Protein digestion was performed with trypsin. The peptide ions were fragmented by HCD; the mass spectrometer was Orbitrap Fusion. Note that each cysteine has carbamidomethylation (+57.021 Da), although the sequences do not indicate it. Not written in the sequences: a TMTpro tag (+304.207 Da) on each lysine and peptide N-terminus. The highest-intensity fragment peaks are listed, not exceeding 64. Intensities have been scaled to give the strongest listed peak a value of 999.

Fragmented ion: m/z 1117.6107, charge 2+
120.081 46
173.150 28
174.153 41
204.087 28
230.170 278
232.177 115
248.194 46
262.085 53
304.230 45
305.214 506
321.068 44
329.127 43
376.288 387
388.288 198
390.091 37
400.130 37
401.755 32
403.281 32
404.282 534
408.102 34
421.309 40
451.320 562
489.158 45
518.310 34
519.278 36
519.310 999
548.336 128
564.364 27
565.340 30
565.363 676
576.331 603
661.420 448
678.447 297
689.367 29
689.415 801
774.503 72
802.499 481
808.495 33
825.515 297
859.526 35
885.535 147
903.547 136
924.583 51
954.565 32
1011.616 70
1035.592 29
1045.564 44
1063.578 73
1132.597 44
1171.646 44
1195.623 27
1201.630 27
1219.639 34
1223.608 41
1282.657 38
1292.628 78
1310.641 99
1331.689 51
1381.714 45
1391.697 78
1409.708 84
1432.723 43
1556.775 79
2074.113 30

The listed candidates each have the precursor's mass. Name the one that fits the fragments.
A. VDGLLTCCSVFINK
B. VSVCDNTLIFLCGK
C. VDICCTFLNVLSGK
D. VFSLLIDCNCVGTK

A fits best. Matched ions (b and y): 19 for A, 2 for B, 3 for C and 2 for D.

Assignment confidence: confident, 99%
Fragment matches:
120.081 immonium F
262.085 internal TC
305.214 whole tag
321.068 internal CC
376.288 a(1)
390.091 internal CCS-H2O
404.282 b(1)
408.102 internal CCS
451.320 y(1)
519.310 b(2)
548.336 a(3)
565.363 y(2)
576.331 b(3)
661.420 y(3)-NH3
678.447 y(3)
689.415 b(4)
774.503 a(5)
802.499 b(5)
808.495 y(4)-NH3
825.515 y(4)
885.535 b(6)-H2O
903.547 b(6)
924.583 y(5)
1011.616 y(6)
1045.564 b(7)-H2O
1063.578 b(7)
1171.646 y(7)
1223.608 b(8)
1292.628 b(9)-H2O
1310.641 b(9)
1381.714 a(10)
1391.697 b(10)-H2O
1409.708 b(10)
1432.723 y(9)
1556.775 b(11)